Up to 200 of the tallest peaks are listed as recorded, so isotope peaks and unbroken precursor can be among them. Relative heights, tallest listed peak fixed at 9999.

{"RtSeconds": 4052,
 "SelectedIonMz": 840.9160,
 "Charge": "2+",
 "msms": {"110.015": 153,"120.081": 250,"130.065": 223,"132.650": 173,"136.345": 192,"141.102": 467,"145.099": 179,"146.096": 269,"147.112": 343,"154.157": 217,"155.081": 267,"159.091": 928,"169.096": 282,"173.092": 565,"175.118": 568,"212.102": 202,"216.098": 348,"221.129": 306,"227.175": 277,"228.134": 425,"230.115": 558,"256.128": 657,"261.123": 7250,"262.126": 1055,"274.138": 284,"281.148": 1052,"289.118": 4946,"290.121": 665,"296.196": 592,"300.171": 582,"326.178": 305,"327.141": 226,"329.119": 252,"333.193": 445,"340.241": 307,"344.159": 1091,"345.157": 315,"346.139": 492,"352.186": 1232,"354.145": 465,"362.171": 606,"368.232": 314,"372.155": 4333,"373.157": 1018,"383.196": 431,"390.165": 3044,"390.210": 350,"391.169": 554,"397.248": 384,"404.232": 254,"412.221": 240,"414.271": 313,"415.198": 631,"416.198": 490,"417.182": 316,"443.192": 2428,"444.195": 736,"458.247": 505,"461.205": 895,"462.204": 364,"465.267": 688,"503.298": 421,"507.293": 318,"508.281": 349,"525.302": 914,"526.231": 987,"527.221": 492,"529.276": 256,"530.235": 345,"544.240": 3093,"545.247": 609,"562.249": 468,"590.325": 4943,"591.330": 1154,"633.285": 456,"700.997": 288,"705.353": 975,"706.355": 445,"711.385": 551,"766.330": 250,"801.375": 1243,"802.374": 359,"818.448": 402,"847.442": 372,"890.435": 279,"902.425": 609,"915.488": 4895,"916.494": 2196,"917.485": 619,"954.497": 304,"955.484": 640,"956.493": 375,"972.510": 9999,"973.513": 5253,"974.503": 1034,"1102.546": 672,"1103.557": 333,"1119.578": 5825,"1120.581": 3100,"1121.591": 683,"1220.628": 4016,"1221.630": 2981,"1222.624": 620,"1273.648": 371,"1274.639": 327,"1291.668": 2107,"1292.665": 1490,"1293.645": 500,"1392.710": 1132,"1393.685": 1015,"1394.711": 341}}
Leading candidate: [Delta:H(2)C(2)]-DFTATFGPLDSLNTR
Est. probability: 0.85
Modified residues: an acetaldehyde adduct on the N-terminus; Theoretical neutral mass: 1679.8155 Da; Share of listed intensity explained: 76%; Backbone bonds with an ion: 11 of 14
Peak identities: 972.510 y9 | 261.123 a2 | 1119.578 y10 | 973.513 y9 isotope | 289.118 b2 | 590.325 y5 | 915.488 y8 | 372.155 b3-H2O | 1220.628 y11 | 1120.581 y10 isotope | 544.240 b5-H2O | 390.165 b3 | 1221.630 y11 isotope | 443.192 b4-H2O | 916.494 y8 isotope | 1291.668 y12 | 1292.665 y12 isotope | 591.330 y5 isotope | 1392.710 y13 | 262.126 a2 isotope | 373.157 b3-H2O isotope | 705.353 y6 | 461.205 b4 | 444.195 b4-H2O isotope | 1121.591 y10 2nd isotope | 1102.546 y10-NH3 | 290.121 b2 isotope | 256.128 internal TAT-H2O | 955.484 y9-NH3 | 1222.624 y11 2nd isotope | 545.247 b5-H2O isotope | 362.171 a3 | 175.118 y1 | 173.092 internal TA | 391.169 b3 isotope | 458.247 y8++ | 562.249 b5 | 706.355 y6 isotope | 228.134 internal LN | 503.298 y4 | 956.493 y9-NH3 isotope | 1273.648 y12-H2O | 462.204 b4 isotope | 390.210 y3 | 216.098 internal NT | 1103.557 y10-NH3 isotope | 954.497 y9-H2O | 274.138 internal TAT | 155.081 internal GP | 120.081 Imm-F | 145.099 internal TA-CO

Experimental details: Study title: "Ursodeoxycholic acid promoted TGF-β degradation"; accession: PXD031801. Organism: Mus musculus. Recorded for this sample: strain: HEK293T; material: immunoprecipitate from cells. Protease: trypsin. Instrument: Orbitrap Fusion Lumos (fragmentation by HCD).